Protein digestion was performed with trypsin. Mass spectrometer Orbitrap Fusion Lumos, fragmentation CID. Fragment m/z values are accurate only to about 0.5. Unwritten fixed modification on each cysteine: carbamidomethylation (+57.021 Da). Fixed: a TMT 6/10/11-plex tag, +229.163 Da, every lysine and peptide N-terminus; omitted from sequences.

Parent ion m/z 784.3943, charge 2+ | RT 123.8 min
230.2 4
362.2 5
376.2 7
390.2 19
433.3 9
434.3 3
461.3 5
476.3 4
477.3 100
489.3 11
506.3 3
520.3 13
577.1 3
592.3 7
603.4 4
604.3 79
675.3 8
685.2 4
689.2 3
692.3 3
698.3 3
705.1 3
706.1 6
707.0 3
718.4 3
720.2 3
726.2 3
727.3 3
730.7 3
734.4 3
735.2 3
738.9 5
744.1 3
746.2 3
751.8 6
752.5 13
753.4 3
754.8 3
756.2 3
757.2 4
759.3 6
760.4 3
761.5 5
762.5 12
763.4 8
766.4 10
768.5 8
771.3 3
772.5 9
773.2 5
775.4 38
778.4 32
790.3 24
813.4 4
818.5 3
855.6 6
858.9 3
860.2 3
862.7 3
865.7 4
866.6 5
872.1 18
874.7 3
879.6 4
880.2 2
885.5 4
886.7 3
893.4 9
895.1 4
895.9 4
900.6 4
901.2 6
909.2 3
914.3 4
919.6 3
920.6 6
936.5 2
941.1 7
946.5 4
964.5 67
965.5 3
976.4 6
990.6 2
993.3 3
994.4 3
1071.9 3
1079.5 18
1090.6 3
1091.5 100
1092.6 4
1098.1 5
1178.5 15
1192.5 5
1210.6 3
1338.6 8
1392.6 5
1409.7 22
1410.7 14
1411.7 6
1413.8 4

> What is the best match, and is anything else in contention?
CVDADWDTK (0.99)

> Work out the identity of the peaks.
362.2	a1+
376.2	y1+
390.2	b1+
461.3	a2+
477.3	y2+
489.3	b2+
592.3	y3+
604.3	b3+
675.3	b4+
761.5	y4-NH3+
772.5	b5-H2O+
775.4	precursor-H2O++
778.4	y4+
790.3	b5+
893.4	y5+
946.5	y6-H2O+
964.5	y6+
965.5	y6+ isotope
976.4	b6+
1079.5	y7+
1091.5	b7+
1092.6	b7+ isotope
1178.5	y8+
1192.5	b8+

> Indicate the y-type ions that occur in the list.
y1, y2, y3, y4, y5, y6, y7 and y8.

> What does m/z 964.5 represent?
m/z 964.5 corresponds to y6+, i.e. the last 6 residues (ADWDTK), charge 1+.